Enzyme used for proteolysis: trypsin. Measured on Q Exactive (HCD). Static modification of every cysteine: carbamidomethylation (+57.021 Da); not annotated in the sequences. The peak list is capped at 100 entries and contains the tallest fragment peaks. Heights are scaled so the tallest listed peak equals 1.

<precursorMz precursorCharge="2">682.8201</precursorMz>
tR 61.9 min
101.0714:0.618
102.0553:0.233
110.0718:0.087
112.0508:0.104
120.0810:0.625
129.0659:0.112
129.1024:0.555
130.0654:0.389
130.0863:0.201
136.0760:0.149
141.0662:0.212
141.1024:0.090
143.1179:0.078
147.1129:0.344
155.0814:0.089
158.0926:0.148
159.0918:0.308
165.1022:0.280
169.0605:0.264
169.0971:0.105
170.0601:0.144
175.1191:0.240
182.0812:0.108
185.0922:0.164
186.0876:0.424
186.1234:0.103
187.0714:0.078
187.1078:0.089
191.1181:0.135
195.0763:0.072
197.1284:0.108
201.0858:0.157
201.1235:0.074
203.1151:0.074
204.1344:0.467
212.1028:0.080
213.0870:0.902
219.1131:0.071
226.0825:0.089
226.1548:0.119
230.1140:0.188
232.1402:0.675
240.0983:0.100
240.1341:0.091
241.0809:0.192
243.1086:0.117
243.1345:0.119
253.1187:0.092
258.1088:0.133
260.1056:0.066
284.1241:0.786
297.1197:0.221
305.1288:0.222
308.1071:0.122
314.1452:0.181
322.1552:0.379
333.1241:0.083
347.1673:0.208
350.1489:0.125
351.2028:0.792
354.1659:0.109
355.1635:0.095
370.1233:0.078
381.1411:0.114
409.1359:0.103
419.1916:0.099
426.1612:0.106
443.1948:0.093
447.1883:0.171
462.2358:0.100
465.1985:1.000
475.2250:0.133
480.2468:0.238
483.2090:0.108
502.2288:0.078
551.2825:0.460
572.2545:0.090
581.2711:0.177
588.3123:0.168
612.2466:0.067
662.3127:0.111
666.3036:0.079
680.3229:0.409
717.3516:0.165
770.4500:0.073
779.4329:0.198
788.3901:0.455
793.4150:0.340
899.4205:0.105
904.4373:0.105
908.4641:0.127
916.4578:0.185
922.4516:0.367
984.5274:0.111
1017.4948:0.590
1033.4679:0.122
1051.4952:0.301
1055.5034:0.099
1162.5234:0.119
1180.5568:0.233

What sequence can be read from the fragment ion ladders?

The neutral mass calculated from the precursor m/z 682.8201 and charge 2+ is 1363.626 Da.

y series, C-terminal end first, starting from the mass of water plus a proton (19.018):
y1 147.1129: +128.0951 = K
y2 204.1344: +57.0215 = G
y3 351.2028: +147.0684 = F
y4 480.2468: +129.0440 = E
y5 551.2825: +71.0357 = A
y6 680.3229: +129.0404 = E
y7 793.4150: +113.0921 = L/I
y8 922.4516: +129.0366 = E
y9 1051.4952: +129.0436 = E
Subtracting the last y ion from MH+: 313.14 = an unresolved gap

b series, read from the N-terminus, beginning at a proton (1.007):
b2 186.0876: +185.0803 = a gap, perhaps A + N, or G + Q
b3 314.1452: +128.0576 = Q

These steps get as far as [gap 185.0803]QEELEAEFGK, leaving the gaps open. Each L may be isoleucine.

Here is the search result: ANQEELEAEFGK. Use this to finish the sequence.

The gap of 185.0803 is AN, calculated 185.080.
The peptide's calculated mass is 1363.626 Da.

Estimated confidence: 0.99
Explained peaks: 351.2028 [y3] | 120.0810 [F immonium] | 101.0714 [Q immonium] | 129.1024 [y1-H2O] | 204.1344 [y2] | 551.2825 [y5] | 186.0876 [b2] | 680.3229 [y6] | 922.4516 [y8] | 147.1129 [y1] | 793.4150 [y7] | 1051.4952 [y9] | 169.0605 [b2-NH3] | 480.2468 [y4] | 102.0553 [E immonium] | 297.1197 [b3-NH3] | 130.0863 [y1-NH3] | 314.1452 [b3] | 581.2711 [y10-H2O²⁺] | 158.0926 [a2] | 1162.5234 [y10-NH3] | 662.3127 [y6-H2O] | 426.1612 [b4-NH3] | 904.4373 [y8-H2O] | 186.1234 [y2-H2O] | 462.2358 [y4-H2O] | 187.1078 [y2-NH3]